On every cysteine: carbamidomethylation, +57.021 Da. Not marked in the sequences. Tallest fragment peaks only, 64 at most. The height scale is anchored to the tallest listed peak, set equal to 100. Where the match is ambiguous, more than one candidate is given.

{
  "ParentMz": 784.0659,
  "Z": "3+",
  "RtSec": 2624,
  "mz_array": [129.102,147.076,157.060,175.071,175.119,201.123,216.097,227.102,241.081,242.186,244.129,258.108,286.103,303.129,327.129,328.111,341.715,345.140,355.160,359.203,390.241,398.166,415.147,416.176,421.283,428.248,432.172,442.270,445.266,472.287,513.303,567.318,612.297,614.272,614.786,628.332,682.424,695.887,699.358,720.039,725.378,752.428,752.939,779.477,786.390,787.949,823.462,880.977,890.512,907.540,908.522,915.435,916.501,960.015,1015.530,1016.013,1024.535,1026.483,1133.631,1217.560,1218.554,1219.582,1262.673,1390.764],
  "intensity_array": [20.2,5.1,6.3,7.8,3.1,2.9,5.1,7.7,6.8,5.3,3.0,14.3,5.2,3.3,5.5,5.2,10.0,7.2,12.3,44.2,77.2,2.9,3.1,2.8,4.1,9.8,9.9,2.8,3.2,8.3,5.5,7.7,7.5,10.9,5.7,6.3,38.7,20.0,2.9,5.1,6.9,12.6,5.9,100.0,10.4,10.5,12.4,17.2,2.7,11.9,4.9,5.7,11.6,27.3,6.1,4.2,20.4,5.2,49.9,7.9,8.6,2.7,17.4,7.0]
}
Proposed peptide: SSQESADAALKEPEQPPLIPSR
How sure: near certain
Other contenders: none in contention
Mods: none
Molecular formula: C100H164N28O37
Error: -2.3 ppm
Explained intensity: 82%
Backbone bonds with an ion: 17 of 21
Neutral mass: 2349.176 Da
Stretches of unproven order: P13-E14, P17-L18, P20-S21
Assignments: a2 (147.076), b2-H2O (157.060), b2 (175.071), y1 (175.119), int(SQ) (216.097), int(EP) (227.102), int(LK) (242.186), int(QE) (258.108), b3-NH3 (286.103), b3 (303.129), int(SQE-H2O) (327.129), y6++ (341.715), int(SQE) (345.140), int(PEQ) (355.160), y3 (359.203), y7++ (390.241), b4-NH3 (415.147), int(QESA) (416.176), int(PPLI) (421.283), b4 (432.172), y8-H2O++ (445.266), y4 (472.287), y10++ (567.318), y6 (682.424), y12++ (695.887), y13++ (752.428), y7 (779.477), y14++ (787.949), y15++ (823.462), y16++ (880.977), y8-NH3 (890.512), y8 (907.540), y17++ (916.501), y18++ (960.015), y19-H2O++ (1015.530), y19-NH3++ (1016.013), y19++ (1024.535), y10 (1133.631), b12 (1217.560), b12 13C (1218.554), y11 (1262.673), y12 (1390.764)

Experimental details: Organism(s): Homo sapiens. Note that fragmentation was by HCD.